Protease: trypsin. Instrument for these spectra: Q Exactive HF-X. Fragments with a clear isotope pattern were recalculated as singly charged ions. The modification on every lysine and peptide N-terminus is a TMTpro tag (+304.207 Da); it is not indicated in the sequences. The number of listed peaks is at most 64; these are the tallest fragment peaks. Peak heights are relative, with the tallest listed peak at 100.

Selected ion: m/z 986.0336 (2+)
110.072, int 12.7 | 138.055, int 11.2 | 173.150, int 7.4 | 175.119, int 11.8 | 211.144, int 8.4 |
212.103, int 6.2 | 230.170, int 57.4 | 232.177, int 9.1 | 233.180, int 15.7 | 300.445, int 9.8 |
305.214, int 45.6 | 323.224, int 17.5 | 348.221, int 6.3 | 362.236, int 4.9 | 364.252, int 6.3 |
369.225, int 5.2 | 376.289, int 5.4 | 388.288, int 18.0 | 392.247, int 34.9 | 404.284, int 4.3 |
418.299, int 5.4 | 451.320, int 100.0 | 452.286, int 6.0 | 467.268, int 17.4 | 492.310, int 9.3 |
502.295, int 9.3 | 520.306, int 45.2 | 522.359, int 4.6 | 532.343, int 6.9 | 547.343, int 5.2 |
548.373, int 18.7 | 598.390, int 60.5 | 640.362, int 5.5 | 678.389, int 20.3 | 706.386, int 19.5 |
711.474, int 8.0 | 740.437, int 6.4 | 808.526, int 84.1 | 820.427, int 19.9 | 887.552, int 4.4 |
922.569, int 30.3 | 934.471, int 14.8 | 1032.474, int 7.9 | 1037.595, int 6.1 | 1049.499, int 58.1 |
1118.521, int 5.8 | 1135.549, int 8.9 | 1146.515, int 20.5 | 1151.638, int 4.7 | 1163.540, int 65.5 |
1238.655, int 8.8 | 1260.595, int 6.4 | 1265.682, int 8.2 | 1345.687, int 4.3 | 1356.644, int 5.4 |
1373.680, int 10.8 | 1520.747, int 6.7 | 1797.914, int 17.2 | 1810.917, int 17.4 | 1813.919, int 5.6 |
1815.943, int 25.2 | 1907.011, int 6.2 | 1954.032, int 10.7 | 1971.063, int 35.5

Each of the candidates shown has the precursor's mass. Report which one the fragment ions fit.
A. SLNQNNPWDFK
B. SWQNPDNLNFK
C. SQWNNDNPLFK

C fits best.

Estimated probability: 99%
Marked peaks: [(451.320, "y1 +K"), (598.390, "y2 +F"), (711.474, "y3 +L"), (808.526, "y4 +P"), (922.569, "y5 +N"), (1037.595, "y6 +D"), (1151.638, "y7 +N"), (1265.682, "y8 +N"), (392.247, "b1 +S"), (520.306, "b2 +Q"), (706.386, "b3 +W"), (820.427, "b4 +N"), (934.471, "b5 +N"), (1049.499, "b6 +D"), (1163.540, "b7 +N"), (1260.595, "b8 +P"), (1373.680, "b9 +L"), (1520.747, "b10 +F"), (502.295, "b2-18"), (1032.474, "b6-17"), (1146.515, "b7-17"), (1356.644, "b9-17"), (364.252, "a1"), (492.310, "a2"), (678.389, "a3"), (1135.549, "a7"), (1345.687, "a9"), (1971.063, "p"), (211.144, "int. PL"), (212.103, "int. NP"), (305.214, "whole tag")]